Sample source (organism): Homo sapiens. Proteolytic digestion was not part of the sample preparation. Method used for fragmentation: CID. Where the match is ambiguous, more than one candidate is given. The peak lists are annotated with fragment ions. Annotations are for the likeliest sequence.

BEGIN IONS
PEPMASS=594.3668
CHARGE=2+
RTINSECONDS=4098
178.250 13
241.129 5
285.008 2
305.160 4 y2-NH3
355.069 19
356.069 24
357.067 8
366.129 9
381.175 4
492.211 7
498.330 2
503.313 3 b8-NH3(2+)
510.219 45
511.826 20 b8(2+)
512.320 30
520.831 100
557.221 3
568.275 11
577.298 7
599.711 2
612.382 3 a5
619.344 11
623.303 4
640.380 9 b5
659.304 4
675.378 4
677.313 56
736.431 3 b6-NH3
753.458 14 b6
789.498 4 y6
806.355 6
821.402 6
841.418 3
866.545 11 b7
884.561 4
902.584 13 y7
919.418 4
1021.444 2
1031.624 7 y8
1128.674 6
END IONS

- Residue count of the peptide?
  9 residues in total.

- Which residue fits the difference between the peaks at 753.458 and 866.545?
  The separation is 113.087, consistent with leucine or isoleucine (L/I) at residue mass 113.084.

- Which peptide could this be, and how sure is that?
  1. REIQILLRF (0.98)